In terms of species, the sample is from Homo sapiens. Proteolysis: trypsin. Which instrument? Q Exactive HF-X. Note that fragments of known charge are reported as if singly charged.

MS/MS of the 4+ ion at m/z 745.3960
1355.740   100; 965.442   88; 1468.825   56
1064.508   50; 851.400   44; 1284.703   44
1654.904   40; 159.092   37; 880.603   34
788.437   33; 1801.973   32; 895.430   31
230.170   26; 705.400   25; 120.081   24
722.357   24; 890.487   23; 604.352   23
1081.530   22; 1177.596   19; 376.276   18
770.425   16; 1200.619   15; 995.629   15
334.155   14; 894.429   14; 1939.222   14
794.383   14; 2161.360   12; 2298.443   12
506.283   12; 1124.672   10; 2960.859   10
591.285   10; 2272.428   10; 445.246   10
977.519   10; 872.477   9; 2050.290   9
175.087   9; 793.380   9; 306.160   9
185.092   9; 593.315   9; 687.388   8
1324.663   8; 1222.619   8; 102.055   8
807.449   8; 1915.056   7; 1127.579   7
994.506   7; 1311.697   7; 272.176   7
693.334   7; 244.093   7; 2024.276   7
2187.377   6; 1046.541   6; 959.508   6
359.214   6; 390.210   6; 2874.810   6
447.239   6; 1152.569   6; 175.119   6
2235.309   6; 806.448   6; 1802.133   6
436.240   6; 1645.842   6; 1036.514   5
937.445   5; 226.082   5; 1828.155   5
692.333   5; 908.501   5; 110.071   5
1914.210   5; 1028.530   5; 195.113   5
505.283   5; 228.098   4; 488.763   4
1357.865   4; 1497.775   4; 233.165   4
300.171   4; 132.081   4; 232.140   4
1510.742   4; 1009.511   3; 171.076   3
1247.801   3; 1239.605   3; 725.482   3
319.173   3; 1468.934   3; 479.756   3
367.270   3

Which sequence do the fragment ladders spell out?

Precursor at m/z 745.3960 and 4+, hence neutral mass 2977.555 Da.

y-ion ladder, read starting at the C-terminus, from H2O plus a proton (19.018):
y1 376.276: +357.258 = K(+229.16)
y3 880.603: +504.327 = perhaps F + K(+229.16) (order unknown)
y4 995.629: +115.026 = D
y5 1124.672: +129.043 = E
y6 1284.703: +160.031 = C(+57.02)
y7 1355.740: +71.037 = A
y8 1468.825: +113.085 = L/I
y9 1654.904: +186.079 = W
y10 1801.973: +147.069 = F
y11 1915.056: +113.083 = L/I
Last y ion to MH+: 1063.51 = an unread stretch

b series, N-terminal residue first, counted from a proton (1.007):
b1 359.214: +358.207 = E with the terminal +229.16
b2 506.283: +147.069 = F
b3 593.315: +87.032 = S
b4 722.357: +129.042 = E
b5 851.400: +129.043 = E
b6 965.442: +114.042 = N
b7 1064.508: +99.066 = V
b8 1177.596: +113.088 = L/I
b9 1324.663: +147.067 = F
b10 1510.742: +186.079 = W

Putting the steps together: (tmt)-EFSEENVLFWLAC(cam)ED[gap 504.327]K(tmt). This is not a full sequence. L stands for leucine or isoleucine, which have the same mass.

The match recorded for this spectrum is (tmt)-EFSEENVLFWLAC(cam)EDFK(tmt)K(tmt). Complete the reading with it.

Gap 504.327 -> FK(tmt) (504.326)
Its calculated mass is 2977.550 Da, and the precursor gives 2977.555.

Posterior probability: 99%
Marked peaks: imm. E = 102.055 | imm. F = 120.081 | imm. W = 159.092 | EN-H2O internal = 226.082 | intact tag = 230.170 | EN internal = 244.093 | WL-CO internal = 272.176 | WL internal = 300.171 | FW-CO internal = 306.160 | FW internal = 334.155 | b1 = 359.214 | y2²⁺ = 367.270 | y1 = 376.276 | LFW internal = 447.239 | b2 = 506.283 | b3 = 593.315 | b4 = 722.357 | b5 = 851.400 | y3 = 880.603 | a6 = 937.445 | b6 = 965.442 | y4 = 995.629 | a7 = 1036.514 | b7 = 1064.508 | y5 = 1124.672 | b8 = 1177.596 | y6 = 1284.703 | b9 = 1324.663 | y7 = 1355.740 | y8 = 1468.825 | b10 = 1510.742 | y9 = 1654.904 | y10 = 1801.973 | y11 = 1915.056